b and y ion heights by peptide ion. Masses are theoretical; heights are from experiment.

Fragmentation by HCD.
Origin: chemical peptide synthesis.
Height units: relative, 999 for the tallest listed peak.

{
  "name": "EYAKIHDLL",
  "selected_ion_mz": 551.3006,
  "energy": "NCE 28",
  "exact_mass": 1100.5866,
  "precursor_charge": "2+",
  "productMz": [132.102, 245.186, 293.113, 360.213, 364.150, 369.729, 405.248, 429.211, 485.753, 486.779, 492.245, 497.272, 605.329, 610.356, 738.451, 742.388, 809.488, 857.415, 970.499, 972.551],
  "I": [152, 421, 298, 57, 63, 40, 193, 892, 554, 246, 43, 361, 116, 221, 314, 190, 999, 463, 105, 79],
  "label": ["y1", "y2", "b2", "y3", "b3", "y6^2", "y7^2", "b7^2", "b8^2", "y8^2", "b4", "y4", "b5", "y5", "y6", "b6", "y7", "b7", "b8", "y8"]
}

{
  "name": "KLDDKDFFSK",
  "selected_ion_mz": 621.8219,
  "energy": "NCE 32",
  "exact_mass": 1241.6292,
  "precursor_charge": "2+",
  "productMz": [147.113, 234.145, 242.186, 357.213, 381.213, 528.282, 557.774, 771.404, 886.430, 1001.457, 1009.499, 1096.531, 1114.542],
  "I": [707, 592, 200, 273, 236, 439, 394, 300, 354, 999, 231, 153, 612],
  "label": ["y1", "y2", "b2", "b3", "y3", "y4", "y9^2", "y6", "y7", "y8", "b8", "b9", "y9"]
}

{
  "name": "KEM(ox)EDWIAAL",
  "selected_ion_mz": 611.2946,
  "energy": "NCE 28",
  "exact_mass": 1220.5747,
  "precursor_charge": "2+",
  "productMz": [132.102, 203.139, 274.176, 387.260, 405.180, 418.168, 474.710, 510.229, 534.223, 545.747, 649.250, 835.329, 948.413, 1019.450, 1090.487],
  "I": [509, 967, 195, 17, 23, 193, 449, 515, 26, 69, 107, 986, 959, 999, 345],
  "label": ["y1", "y2", "y3", "y4", "b3", "b6^2", "b7^2", "b8^2", "b4", "b9^2", "b5", "b6", "b7", "b8", "b9"]
}

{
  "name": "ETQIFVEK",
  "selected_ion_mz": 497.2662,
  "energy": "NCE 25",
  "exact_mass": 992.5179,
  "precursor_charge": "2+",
  "productMz": [147.113, 231.098, 261.650, 276.155, 359.156, 375.224, 382.221, 432.745, 472.240, 522.292, 635.376, 763.435, 864.483],
  "I": [115, 59, 11, 233, 29, 277, 67, 53, 12, 999, 449, 273, 27],
  "label": ["y1", "b2", "y4^2", "y2", "b3", "y3", "y6^2", "y7^2", "b4", "y4", "y5", "y6", "y7"]
}